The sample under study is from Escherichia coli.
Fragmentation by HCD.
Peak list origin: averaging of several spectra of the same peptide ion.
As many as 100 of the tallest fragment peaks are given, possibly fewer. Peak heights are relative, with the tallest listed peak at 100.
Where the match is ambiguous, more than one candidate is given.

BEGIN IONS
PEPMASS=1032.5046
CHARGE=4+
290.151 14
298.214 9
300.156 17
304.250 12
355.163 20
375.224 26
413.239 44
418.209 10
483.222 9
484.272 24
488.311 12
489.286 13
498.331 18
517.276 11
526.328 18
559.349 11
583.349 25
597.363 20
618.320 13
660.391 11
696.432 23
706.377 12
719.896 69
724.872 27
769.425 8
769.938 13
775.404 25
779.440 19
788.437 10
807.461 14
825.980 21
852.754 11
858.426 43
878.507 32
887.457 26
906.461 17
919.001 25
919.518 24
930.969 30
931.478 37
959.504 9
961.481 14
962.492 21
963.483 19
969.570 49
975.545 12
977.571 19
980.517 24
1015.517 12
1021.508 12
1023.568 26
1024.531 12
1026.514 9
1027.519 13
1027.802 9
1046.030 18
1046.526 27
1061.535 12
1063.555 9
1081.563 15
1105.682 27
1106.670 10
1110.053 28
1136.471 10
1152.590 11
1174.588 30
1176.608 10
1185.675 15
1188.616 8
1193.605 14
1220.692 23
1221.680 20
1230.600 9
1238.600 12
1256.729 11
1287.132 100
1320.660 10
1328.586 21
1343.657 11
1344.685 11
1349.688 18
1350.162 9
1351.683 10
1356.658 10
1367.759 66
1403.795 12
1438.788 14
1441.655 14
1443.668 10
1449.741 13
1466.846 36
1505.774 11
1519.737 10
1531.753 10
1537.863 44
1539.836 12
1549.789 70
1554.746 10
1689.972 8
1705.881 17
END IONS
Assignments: {"1438.788": "y12", "719.896": "y12++", "887.457": "y15++ +GYD", "930.969": "y16++ +S", "980.517": "y17++ +V", "1046.030": "y18++ +M", "1081.563": "y19++ +A", "1110.053": "y20++ +G", "1174.588": "y21++ +E", "1238.600": "y22++ +Q", "1287.132": "y23++ +P", "858.426": "y23+++", "1343.657": "y24++ +I", "1328.586": "b12", "1441.655": "b13 +I", "1554.746": "b14 +I", "300.156": "internal-DAL", "355.163": "internal-PQE", "483.222": "internal-PQEGA", "931.478": "y16++ isotope", "1046.526": "y18++ isotope"}
Assignment: WGSLYDALYGSDIIPQEGAMVSGYDPQRGEQVIAWVR
How sure: 0.90
Elemental formula: C186H276N48O57S
Monoisotopic mass: 4125.9895 Da
Species: Escherichia coli
Order not shown by the fragments: W1-D12, G23-D25, P26-R37